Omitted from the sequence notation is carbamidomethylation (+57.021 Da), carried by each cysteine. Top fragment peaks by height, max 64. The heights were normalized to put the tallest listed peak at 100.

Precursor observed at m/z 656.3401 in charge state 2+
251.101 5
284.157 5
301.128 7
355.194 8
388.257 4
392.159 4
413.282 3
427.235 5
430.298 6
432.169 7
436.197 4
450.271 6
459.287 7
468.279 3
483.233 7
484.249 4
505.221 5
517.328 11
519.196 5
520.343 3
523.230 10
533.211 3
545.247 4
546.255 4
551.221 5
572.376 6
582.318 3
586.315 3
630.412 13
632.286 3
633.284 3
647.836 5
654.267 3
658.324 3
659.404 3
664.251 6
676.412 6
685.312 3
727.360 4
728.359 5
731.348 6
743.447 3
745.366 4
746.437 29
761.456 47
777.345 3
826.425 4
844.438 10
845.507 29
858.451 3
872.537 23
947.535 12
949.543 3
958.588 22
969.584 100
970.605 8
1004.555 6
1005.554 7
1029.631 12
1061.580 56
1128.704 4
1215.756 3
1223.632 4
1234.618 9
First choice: SYGGWMISLVAK 99%
Calculated monoisotopic mass: 1310.6693 Da; Mass error: -2.8 ppm; Bonds covered: 7 of 11; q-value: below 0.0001; Observed mass: 1310.666 Da; Residues whose order the peaks leave open: S1-Y2, L9-K12
Peak assignments:
251.10,b(2)
301.13,GGW internal
430.30,y(4)
432.17,GGWM internal
517.33,y(5)
523.23,a(5)
533.21,b(5)-H2O
551.22,b(5)
630.41,y(6)
647.84,parent-NH3++
664.25,b(6)-H2O
743.45,y(7)-H2O
761.46,y(7)
777.35,b(7)-H2O
947.54,y(8)
1004.56,y(9)
1005.55,y(9) isotope
1061.58,y(10)

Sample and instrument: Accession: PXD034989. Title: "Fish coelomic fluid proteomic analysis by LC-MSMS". Protein cleavage by trypsin. The experiment used timsTOF Pro as its mass spectrometer.